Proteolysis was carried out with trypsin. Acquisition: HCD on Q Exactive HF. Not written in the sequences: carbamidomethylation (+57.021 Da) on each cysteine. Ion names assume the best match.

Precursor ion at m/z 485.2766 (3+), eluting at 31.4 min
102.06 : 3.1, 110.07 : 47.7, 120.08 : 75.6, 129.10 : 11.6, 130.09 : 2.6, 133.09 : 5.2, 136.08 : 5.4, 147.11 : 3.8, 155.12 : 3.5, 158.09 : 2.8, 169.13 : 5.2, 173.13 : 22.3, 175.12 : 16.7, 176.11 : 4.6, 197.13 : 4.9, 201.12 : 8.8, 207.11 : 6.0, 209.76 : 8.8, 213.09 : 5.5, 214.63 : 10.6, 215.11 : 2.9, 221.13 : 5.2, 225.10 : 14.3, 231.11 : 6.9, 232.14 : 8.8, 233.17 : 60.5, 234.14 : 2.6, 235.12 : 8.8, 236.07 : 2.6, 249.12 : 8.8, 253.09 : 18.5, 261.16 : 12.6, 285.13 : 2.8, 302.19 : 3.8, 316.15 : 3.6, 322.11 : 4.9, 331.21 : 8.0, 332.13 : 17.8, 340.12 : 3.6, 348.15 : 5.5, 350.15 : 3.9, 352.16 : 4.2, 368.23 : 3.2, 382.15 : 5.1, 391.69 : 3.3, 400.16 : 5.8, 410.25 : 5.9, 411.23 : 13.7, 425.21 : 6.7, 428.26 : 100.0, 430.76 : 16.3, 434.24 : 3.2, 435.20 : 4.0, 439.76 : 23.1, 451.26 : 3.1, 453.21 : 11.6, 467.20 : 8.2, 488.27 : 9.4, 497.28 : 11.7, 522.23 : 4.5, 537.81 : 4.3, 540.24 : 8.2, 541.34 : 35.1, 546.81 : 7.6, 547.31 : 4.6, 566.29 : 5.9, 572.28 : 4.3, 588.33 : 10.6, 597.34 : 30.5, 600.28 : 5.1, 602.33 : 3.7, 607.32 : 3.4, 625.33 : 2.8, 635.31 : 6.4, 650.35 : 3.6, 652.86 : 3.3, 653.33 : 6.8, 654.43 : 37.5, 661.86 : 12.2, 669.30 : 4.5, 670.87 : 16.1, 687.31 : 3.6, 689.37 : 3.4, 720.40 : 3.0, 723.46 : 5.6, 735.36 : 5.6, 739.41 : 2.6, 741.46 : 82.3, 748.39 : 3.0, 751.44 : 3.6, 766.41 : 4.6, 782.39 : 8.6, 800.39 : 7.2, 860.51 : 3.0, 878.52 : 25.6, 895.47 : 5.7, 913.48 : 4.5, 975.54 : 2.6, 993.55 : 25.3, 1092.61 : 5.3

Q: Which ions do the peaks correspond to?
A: y_1 = 175.12 | y_2 = 232.14 | y_3 = 331.21 | y_4 = 428.26 | y_4^2 = 214.63 | y_5 = 541.34 | y_6 = 654.43 | y_7 = 741.46 | y_8 = 878.52 | y_8^2 = 439.76 | y_9 = 993.55 | y_9^2 = 497.28 | y_10 = 1092.61 | y_10^2 = 546.81 | y_11^2 = 597.34 | y_12^2 = 670.87 | b_2 = 261.16 | b_7 = 800.39 | b_8 = 913.48 | y_1-17 = 158.09 | y_2-17 = 215.11 | y_4-18 = 410.25 | y_4-17 = 411.23 | y_7-18 = 723.46 | y_8-18 = 860.51 | y_8-18^2 = 430.76 | y_9-18 = 975.54 | y_9-18^2 = 488.27 | y_10-18^2 = 537.81 | y_11-18^2 = 588.33 | y_12-18^2 = 661.86 | b_7-18 = 782.39 | b_7-18^2 = 391.69 | b_8-18 = 895.47 | a_2 = 233.17 | int. PV-28 = 169.13 | int. TV-28 = 173.13 | int. PV = 197.13 | int. TV = 201.12 | int. FT-28 = 221.13 | int. HS = 225.10 | int. FT-18 = 231.11 | int. FT = 249.12 | int. DH = 253.09 | int. TVD = 316.15 | int. DHS-18 = 322.11 | int. DHS = 340.12 | int. VDH = 352.16 | int. HSLL = 451.26 | int. TVDH = 453.21 | imm H = 110.07 | imm F = 120.08

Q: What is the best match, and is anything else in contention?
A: IFTVDHSLLPVGR [99%]

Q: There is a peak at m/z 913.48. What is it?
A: That peak, m/z 913.48, is b_8: the first 8 residues (IFTVDHSL), charge 1+.

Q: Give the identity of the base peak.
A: The m/z 428.26 peak is y_4, meaning the last 4 residues (PVGR), charge 1+.

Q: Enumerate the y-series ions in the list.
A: y1, y2, y3, y4, y5, y6, y7, y8, y9, y10, y11 and y12.

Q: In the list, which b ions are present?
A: b2, b7 and b8.